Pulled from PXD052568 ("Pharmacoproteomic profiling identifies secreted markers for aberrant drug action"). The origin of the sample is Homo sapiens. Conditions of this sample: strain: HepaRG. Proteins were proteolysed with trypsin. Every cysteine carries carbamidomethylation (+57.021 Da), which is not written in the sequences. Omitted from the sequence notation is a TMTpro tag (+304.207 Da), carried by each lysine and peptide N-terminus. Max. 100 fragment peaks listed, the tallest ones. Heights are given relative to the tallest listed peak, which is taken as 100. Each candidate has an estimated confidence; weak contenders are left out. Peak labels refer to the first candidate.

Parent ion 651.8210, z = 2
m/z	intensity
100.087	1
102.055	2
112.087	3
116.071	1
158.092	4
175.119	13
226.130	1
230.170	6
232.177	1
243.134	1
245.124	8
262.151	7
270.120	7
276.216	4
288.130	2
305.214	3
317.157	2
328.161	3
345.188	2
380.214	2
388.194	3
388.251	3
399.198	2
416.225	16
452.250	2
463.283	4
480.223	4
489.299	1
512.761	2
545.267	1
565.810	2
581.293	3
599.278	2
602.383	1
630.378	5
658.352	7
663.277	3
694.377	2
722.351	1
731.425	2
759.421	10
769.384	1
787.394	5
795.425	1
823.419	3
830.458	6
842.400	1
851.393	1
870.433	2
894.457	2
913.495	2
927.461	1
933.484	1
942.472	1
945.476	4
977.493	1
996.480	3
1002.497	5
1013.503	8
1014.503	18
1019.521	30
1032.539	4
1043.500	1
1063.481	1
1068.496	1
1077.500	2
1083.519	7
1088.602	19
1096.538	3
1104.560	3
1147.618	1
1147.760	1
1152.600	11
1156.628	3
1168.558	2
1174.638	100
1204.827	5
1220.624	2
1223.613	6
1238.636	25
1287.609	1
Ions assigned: 102.055 (imm(E)), 112.087 (imm(R-NH3)), 158.092 (y1-NH3), 175.119 (y1), 245.124 (y2-NH3), 262.151 (y2), 305.214 (whole tag), 345.188 (y3-CH4SO), 416.225 (y4-CH4SO), 452.250 (b1), 480.223 (y4), 545.267 (y5-CH4SO), 581.293 (b2), 630.378 (b3-CH4SO), 658.352 (y6-CH4SO), 694.377 (b3), 722.351 (y6), 759.421 (b4-CH4SO), 787.394 (y7-CH4SO), 795.425 (a4), 823.419 (b4), 830.458 (b5-CH4SO), 851.393 (y7), 894.457 (b5), 977.493 (b6-CH4SO)
Proposed sequence: M[+15.9949]ELEAM[+15.9949]SR [very likely]
Molecular formula: C46[13C]7H92N12[15N]2O19S2; Theoretical neutral mass: 1301.6280 Da; Mass error: -0.4 ppm; Bond coverage: 7 of 7; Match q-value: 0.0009; From protein: Dolichyl-diphosphooligosaccharide--protein glycosyltransferase subunit TMEM258 (TMEM258, P61165); Protein positions: 1-8; Observed mass: 1301.627 Da; Order not shown by the fragments: none